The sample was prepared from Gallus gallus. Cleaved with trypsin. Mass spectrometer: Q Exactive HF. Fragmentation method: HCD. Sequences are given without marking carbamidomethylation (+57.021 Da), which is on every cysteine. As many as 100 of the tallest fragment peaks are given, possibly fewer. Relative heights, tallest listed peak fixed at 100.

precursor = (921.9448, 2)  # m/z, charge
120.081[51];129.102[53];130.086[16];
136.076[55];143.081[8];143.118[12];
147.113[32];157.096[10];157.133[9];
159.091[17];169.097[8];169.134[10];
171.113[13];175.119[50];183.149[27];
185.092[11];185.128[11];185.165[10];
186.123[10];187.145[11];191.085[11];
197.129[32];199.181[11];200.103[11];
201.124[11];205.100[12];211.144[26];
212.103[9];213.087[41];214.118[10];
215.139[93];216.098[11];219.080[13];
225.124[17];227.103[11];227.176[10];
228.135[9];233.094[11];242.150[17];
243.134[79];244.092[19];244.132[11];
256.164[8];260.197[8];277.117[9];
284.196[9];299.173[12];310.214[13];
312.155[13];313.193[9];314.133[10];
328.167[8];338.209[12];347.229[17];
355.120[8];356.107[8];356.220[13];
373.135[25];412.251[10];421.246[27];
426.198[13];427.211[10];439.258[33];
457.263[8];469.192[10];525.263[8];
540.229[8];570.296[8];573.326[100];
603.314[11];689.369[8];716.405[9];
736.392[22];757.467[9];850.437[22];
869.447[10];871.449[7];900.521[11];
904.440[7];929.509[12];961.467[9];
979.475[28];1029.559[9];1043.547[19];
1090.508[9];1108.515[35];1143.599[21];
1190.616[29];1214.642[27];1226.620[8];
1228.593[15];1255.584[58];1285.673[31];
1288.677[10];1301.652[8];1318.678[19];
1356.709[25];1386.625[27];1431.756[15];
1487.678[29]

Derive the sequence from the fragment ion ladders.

The 2+ precursor at m/z 921.9448 corresponds to a neutral mass of 1841.875 Da.

y ladder (C-terminus first), start = water + proton (19.018):
y1 147.113: +128.095 = K
y2 260.197: +113.084 = L/I
y3 347.229: +87.032 = S
y5 573.326: +226.097 = perhaps E + P (order unknown)
y6 736.392: +163.066 = Y
y7 850.437: +114.045 = N
y8 979.475: +129.038 = E
y9 1108.515: +129.040 = E
y10 1255.584: +147.069 = F
y11 1386.625: +131.041 = M
y12 1487.678: +101.053 = T
From the last y ion to the intact peptide (MH+): 355.20 = a gap, not read here

For the b series, read from the N-terminus and start from a proton (1.007):
b2 243.134: +242.127 = perhaps E + L/I, or K + N (order unknown)
b3 356.220: +113.086 = L/I
b4 457.263: +101.043 = T

Combined: [242.127 Da]LTMFEENY[226.097 Da]SLK. These steps give only the mass of each gap. Each L may be isoleucine.

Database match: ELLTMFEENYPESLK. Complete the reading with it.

242.127: EL, 242.127 by calculation
226.097: PE, 226.095 by calculation
The whole peptide comes to 1841.876 Da, against 1841.875 measured.

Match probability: 0.99
Ion assignments: imm. F = 120.081, y1-H2O = 129.102, y1-NH3 = 130.086, imm. Y = 136.076, y1 = 147.113, int(LL-CO) = 199.181, int(SL) = 201.124, int(TM-CO) = 205.100, a2 = 215.139, int(EN-CO) = 216.098, b2-H2O = 225.124, int(PE) = 227.103, int(LL) = 227.176, int(TM) = 233.094, b2 = 243.134, int(EN) = 244.092, y2 = 260.197, int(FE) = 277.117, int(PES) = 314.133, b3-H2O = 338.209, y3 = 347.229, b3 = 356.220, int(EEN) = 373.135, b4-H2O = 439.258, b4 = 457.263, b5-H2O = 570.296, y5 = 573.326, y6 = 736.392, y7 = 850.437, y8-H2O = 961.467, y8 = 979.475, y9-H2O = 1090.508, y9 = 1108.515, y10 = 1255.584, y11 = 1386.625, y12 = 1487.678